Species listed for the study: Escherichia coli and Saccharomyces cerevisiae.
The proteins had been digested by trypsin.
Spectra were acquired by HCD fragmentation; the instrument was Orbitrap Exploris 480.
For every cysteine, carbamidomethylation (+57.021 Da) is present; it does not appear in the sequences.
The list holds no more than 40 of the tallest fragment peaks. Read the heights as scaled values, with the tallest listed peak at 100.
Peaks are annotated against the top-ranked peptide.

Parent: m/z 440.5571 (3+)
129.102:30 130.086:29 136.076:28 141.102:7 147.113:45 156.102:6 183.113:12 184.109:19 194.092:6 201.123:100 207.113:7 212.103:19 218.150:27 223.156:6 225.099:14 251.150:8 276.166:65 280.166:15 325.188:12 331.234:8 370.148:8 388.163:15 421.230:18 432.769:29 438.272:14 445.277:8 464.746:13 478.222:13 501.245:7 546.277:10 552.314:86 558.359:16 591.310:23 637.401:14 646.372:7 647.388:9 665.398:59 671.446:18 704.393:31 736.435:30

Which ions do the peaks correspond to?
y2 (276.17) | y4 (478.22) | y5 (591.31) | y6 (704.39) | y7^2+ (421.23) | y8^2+ (464.75) | y9^2+ (546.28) | a2 (201.12) | internal YSH-18 (370.15) | internal YSH (388.16) | internal LYSH (501.25) | imm. Y (136.08)

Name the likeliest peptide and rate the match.
DLYSHLLSDTR
ID confidence: very strong

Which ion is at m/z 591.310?
The annotation at m/z 591.310 is y5, which stands for the last 5 residues (LSDTR), charge 1+.